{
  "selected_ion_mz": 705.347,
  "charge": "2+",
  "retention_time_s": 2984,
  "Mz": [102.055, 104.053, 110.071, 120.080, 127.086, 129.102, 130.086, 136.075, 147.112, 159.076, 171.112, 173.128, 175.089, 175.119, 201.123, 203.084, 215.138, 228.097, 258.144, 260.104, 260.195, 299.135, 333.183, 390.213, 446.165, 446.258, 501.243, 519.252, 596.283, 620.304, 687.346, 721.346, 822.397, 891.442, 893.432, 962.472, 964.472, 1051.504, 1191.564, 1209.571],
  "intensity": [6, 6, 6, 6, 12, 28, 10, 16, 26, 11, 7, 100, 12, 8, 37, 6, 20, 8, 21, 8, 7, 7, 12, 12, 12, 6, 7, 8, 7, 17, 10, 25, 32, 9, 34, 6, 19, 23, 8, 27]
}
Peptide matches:
* SIGTSAATTTEGWK (99%)
PTMs: none
Formula: C60H96N16O23
Calculated monoisotopic mass: 1408.6834 Da
Explained intensity: 74%
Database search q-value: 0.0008
Residues whose order the peaks leave open: S1-I2, G12-W13
Fragment matches:
102.055  Imm-E
129.102  y1-H2O
130.086  y1-NH3
147.112  y1
159.076  int GT
171.112  int IG
173.128  a2
201.123  b2
258.144  b3
390.213  y3
501.243  y4-H2O
519.252  y4
596.283  y12-H2O^2+
620.304  y5
721.346  y6
822.397  y7
891.442  b10
893.432  y8
964.472  y9
1051.504  y10
1191.564  y12-H2O
1209.571  y12

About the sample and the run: Experimental condition: organism: Homo sapiens; material: dental calculus (archaeological). Protein cleavage by trypsin. Spectra were acquired by HCD fragmentation; the instrument was Q Exactive Plus.